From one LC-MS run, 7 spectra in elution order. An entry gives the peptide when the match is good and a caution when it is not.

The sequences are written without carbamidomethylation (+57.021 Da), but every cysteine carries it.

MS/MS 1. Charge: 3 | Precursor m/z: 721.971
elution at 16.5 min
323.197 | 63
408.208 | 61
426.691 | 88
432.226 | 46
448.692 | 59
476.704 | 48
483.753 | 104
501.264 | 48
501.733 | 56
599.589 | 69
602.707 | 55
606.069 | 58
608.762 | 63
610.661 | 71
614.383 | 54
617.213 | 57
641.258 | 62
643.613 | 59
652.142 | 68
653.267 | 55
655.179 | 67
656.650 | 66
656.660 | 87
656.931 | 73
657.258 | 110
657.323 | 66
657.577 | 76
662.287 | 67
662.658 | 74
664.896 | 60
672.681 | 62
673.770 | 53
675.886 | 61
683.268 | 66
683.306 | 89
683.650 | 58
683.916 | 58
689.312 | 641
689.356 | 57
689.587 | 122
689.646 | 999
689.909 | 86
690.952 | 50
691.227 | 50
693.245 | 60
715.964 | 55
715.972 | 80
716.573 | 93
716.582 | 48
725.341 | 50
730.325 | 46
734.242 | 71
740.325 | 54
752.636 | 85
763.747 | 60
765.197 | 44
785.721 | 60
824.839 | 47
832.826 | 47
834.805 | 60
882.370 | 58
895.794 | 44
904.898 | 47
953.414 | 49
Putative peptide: RSRPTS(ph)EGS(ph)DIESTEPQK
Confidence in the match: 0.15
Also possible: RS(ph)RPTSEGS(ph)DIESTEPQK (confidence 0.15); RS(ph)RPTS(ph)EGSDIESTEPQK (confidence 0.10); RSRPT(ph)SEGS(ph)DIESTEPQK (confidence 0.05)
Positional isomers that this scan does not fully resolve.
Precursor neutral mass: 2162.891 Da
Ions assigned (best match):
y4 501.264
b10^2 617.213
b11^2 673.770
parent-98^3 689.312
y6 689.356
parent-98^3 M+1 689.646
parent-18^3 715.964

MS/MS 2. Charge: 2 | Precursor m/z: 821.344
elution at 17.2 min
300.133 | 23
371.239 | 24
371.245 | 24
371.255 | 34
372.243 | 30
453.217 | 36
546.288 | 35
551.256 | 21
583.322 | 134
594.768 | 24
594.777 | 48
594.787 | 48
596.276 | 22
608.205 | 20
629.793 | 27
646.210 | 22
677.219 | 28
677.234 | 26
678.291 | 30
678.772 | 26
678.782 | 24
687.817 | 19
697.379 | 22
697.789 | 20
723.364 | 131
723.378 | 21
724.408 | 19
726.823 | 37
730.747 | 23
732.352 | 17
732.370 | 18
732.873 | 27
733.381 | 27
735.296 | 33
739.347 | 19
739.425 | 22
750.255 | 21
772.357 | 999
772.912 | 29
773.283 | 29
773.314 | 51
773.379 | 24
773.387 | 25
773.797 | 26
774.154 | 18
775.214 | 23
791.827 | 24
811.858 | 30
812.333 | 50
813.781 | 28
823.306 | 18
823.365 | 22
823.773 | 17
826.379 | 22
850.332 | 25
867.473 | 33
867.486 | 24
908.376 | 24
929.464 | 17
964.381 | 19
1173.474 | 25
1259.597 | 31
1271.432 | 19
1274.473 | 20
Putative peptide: TANS(ph)PGS(ph)GARPDPVR
Confidence in the match: 0.95
Matched intensity: 53%
Protein: Probable ATP-dependent RNA helicase DDX10 (DDX10, Q13206)
Precursor neutral mass: 1640.673 Da
Ions assigned:
y3 371.239
b5-98 453.217
y5 583.322
y11^2 594.777
b6 608.205
b7-98 677.234
y12^2 678.291
y13^2 735.296
y6 739.425
parent-98^2 772.357
b7 775.214
parent-18^2 812.333
y8 867.486
b12-98 1173.474
b12 1271.432

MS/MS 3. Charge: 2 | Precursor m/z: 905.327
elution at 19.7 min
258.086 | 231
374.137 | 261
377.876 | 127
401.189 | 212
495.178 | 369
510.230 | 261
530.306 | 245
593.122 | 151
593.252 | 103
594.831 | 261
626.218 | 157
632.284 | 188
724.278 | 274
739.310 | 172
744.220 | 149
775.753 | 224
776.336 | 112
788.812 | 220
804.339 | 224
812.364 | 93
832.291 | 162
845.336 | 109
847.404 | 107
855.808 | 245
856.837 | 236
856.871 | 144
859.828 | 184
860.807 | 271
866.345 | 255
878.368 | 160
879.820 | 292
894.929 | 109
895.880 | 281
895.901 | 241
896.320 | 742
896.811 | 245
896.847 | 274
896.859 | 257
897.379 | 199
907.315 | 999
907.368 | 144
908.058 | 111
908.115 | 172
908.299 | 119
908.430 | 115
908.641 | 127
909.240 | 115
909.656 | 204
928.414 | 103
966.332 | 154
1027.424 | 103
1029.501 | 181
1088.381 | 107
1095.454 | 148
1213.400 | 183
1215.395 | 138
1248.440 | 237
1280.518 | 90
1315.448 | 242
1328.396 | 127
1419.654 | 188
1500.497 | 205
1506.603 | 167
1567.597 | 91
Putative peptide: S(ph)HSGIDCSYVECCR
Confidence in the match: 0.30
Also possible: SHSGIDCSY(ph)VECCR (confidence 0.15); SHS(ph)GIDCSYVECCR (confidence 0.10)
Positional isomers that this scan does not fully resolve.
Precursor neutral mass: 1808.639 Da
Ions assigned (best match):
y3 495.178
parent-18^2 896.320
parent-17^2 896.811
y9 1248.440
b11 1315.448

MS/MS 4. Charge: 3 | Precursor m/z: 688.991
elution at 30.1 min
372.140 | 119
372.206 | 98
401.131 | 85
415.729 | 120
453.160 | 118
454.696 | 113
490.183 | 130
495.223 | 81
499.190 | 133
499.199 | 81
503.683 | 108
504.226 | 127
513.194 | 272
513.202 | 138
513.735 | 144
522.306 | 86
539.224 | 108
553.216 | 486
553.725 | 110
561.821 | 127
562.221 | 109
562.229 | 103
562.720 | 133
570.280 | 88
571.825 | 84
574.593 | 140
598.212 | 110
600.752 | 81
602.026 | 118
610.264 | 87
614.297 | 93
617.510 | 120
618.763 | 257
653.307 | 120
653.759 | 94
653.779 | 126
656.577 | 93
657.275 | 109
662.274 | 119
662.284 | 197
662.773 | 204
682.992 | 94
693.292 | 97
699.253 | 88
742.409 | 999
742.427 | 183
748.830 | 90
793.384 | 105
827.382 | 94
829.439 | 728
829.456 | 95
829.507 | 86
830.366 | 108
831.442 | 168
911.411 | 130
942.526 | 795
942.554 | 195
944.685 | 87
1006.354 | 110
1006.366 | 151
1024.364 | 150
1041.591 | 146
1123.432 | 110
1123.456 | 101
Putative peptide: RAS(ph)PNSDDTVLSPQELQK
Confidence in the match: 0.55
Also possible: RASPNS(ph)DDTVLSPQELQK (confidence 0.35)
Positional isomers that this scan does not fully resolve.
Protein: Armadillo repeat-containing X-linked protein 3 (ARMCX3, Q9UH62)
Precursor neutral mass: 2063.951 Da
Ions assigned (best match):
b8-18^2 453.160
b9-18^2 503.683
b10-18^2 553.216
b10^2 562.221
b10^2 M+1 562.720
y10^2 571.825
b11-17^2 610.264
b11^2 618.763
b12-17^2 653.759
b12^2 662.284
parent-18^3 682.992
y6 742.409
y7 829.439
b15-18^2 830.366
y8 942.526
b9-18 1006.366
b9 1024.364
y9 1041.591
b10 1123.432

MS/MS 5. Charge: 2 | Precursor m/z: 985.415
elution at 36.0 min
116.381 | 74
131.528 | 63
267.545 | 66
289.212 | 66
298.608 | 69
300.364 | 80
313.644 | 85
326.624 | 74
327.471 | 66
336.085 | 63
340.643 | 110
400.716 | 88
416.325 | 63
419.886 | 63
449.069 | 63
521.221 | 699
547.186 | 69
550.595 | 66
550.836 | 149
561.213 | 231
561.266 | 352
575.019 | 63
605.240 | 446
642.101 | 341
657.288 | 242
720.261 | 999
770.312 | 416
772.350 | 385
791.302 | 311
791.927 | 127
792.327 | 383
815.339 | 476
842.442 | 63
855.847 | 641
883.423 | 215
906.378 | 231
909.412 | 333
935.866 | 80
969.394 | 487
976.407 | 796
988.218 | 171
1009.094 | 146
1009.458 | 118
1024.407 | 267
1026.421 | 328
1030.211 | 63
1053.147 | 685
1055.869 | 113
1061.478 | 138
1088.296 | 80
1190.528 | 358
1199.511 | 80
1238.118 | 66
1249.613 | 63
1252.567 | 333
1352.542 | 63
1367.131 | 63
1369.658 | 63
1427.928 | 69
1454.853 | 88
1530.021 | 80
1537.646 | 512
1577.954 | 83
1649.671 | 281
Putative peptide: FIGDQSCTDILDTY(ph)NK
Confidence in the match: 0.90
Matched intensity: 30%
Protein: Bromodomain and WD repeat-containing protein 3 (BRWD3, Q6RI45)
Precursor neutral mass: 1968.815 Da
Ions assigned:
b5 561.266
y4 605.240
y5 720.261
b7-17 791.302
y6-18 815.339
parent-18^2 976.407
b9 1024.407
y12 1537.646

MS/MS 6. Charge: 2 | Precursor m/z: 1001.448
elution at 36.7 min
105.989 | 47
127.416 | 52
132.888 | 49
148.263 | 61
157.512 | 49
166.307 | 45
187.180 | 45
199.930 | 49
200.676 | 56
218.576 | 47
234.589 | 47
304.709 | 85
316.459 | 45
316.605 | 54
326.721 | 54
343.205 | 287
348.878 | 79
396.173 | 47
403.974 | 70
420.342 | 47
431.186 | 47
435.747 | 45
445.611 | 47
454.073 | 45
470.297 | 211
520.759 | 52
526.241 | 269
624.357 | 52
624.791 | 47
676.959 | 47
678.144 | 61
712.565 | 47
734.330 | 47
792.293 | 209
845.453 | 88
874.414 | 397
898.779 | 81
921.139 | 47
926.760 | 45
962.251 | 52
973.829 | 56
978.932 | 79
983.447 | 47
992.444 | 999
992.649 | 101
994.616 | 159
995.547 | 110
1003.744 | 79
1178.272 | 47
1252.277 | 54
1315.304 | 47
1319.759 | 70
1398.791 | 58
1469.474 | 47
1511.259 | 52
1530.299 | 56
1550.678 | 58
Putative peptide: EVIKPYDWTY(ph)TTDYK
Confidence in the match: 0.20
Also possible: EVIKPY(ph)DWTYTTDYK (confidence 0.15); EVIKPYDWTYTTDY(ph)K (confidence 0.10); EVIKPYDWT(ph)YTTDYK (confidence 0.05)
Positional isomers that this scan does not fully resolve.
Precursor neutral mass: 2000.881 Da
Ions assigned (best match):
b4 470.297
y4 526.241
b7 845.453
parent-18^2 992.444

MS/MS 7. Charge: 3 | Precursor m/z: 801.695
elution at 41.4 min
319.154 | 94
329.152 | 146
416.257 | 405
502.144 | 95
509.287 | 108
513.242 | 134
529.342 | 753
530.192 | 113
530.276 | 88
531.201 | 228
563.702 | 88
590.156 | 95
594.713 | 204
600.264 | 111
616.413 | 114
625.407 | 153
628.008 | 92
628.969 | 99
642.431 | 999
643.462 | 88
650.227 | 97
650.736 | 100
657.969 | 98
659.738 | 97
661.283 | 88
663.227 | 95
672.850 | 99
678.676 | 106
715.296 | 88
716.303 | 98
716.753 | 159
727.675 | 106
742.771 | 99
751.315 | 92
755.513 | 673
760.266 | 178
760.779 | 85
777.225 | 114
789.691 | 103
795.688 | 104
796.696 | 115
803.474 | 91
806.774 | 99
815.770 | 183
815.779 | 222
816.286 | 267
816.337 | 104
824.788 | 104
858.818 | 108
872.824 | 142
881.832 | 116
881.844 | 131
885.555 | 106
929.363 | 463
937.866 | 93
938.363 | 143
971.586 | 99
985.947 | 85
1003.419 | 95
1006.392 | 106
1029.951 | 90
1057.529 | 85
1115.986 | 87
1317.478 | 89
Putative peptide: GRDPSSDTY(ph)EEDSELLLQIR
Confidence in the match: 0.98
Matched intensity: 61%
Protein: SUMO-activating enzyme subunit 1 (SAE1, Q9UBE0)
Precursor neutral mass: 2402.063 Da
Ions assigned:
b3 329.152
y3 416.257
b5 513.242
y4 529.342
b9^2 530.192
b10^2 594.713
b6 600.264
y5-17 625.407
y5 642.431
b11-18^2 650.227
y11^2 672.850
b7 715.296
b12^2 716.753
y6 755.513
b13^2 760.266
parent-18^3 795.688
b14-18^2 815.779
b14-17^2 816.286
b8 816.337
b14^2 824.788
b15-17^2 872.824
b16-17^2 929.363
b16^2 937.866
b16^2 M+1 938.363
y8 971.586
b11 1317.478

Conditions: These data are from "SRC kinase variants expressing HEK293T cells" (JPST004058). The sample originates from Homo sapiens. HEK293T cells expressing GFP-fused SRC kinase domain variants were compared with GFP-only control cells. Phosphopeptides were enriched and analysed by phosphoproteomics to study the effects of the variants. Conditions of this sample: strain: HEK293T; material: cell lysate; extract: TiO2 phosphopeptide enrichment. Protein cleavage by trypsin.